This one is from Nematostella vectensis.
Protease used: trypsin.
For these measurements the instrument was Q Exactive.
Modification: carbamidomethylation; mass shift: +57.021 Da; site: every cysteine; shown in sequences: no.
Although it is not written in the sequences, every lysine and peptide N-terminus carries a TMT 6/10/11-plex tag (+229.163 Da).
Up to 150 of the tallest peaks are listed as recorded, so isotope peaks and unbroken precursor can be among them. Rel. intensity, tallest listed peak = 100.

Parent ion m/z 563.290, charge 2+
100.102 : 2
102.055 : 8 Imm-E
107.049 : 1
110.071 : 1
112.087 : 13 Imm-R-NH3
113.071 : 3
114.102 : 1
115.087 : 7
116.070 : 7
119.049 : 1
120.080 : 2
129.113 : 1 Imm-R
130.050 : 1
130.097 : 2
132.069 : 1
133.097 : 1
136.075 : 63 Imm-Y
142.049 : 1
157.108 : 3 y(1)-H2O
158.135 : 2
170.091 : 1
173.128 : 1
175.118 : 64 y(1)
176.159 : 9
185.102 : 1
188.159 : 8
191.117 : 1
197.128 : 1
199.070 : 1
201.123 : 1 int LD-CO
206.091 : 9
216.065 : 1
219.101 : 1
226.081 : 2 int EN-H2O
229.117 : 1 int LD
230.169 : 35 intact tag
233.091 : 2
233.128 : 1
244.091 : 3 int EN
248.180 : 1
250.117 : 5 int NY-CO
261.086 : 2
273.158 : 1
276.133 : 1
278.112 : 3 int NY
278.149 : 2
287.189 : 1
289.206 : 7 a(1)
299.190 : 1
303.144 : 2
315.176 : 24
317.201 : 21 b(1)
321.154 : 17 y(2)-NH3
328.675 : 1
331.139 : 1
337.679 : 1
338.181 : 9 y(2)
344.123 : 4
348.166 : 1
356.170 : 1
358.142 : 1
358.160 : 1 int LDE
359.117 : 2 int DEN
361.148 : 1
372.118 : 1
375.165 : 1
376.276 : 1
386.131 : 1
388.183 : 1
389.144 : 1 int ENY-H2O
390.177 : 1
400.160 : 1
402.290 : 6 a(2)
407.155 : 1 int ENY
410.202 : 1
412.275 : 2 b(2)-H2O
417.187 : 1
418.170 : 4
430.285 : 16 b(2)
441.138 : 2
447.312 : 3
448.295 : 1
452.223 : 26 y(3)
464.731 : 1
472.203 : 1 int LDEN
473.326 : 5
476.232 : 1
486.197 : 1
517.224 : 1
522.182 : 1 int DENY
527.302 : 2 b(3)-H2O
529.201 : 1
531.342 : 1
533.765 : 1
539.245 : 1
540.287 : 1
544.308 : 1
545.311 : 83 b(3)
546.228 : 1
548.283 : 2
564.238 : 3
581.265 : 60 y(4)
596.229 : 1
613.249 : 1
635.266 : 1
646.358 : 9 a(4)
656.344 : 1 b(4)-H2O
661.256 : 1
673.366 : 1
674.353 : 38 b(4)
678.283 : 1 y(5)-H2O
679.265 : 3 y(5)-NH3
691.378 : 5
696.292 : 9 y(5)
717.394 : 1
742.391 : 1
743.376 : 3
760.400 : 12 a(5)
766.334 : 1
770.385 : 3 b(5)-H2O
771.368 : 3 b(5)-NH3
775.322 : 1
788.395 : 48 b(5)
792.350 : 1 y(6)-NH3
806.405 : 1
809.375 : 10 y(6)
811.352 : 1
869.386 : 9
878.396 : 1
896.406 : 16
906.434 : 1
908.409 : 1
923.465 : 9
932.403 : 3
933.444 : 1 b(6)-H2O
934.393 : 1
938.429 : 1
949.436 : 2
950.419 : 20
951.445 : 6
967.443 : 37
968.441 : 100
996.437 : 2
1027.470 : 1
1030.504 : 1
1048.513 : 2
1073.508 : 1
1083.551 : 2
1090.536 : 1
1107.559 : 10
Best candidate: SLDENYR, probability 99%
Backbone bonds with an ion: 6 of 6
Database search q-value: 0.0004
Order taken from the database: none